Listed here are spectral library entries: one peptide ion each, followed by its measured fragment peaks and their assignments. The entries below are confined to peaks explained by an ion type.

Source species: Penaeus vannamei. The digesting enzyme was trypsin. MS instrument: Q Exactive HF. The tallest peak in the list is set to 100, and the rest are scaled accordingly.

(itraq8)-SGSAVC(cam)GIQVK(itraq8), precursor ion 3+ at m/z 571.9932
133.04/22% imm C(cam)
305.21/21% intact tag
392.24/6% b1
451.31/100% y1
518.28/6% b3-H2O
536.29/13% b3
550.38/44% y2
579.33/6% a4
589.32/11% b4-H2O
607.33/53% b4
661.42/23% y3-NH3
678.44/22% y3
706.40/38% b5
848.54/5% y5
866.43/14% b6
923.45/49% b7
1036.53/9% b8
Confidence in the match: confident

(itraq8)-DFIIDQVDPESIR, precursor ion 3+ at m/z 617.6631
101.07/23% imm Q
102.06/24% imm E
175.12/51% y1
420.23/100% b1
539.31/10% a2
567.30/55% b2
601.33/95% y5
652.39/13% a3
680.39/55% b3
716.36/15% y6
793.47/11% b4
815.43/10% y7
908.49/13% b5
1058.52/10% y9
Confidence in the match: confident

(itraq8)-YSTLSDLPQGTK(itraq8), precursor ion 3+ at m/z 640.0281
136.08/49% imm Y
409.24/12% y5-NH3^2
417.75/32% y5^2
440.28/8% a1
451.31/100% y1
468.27/14% b1
552.36/9% y2
609.38/30% y3
638.34/10% b3-H2O
656.35/10% b3
720.41/6% y4-NH3
834.49/17% y5
971.49/44% b6
1084.58/12% b7
Confidence in the match: confident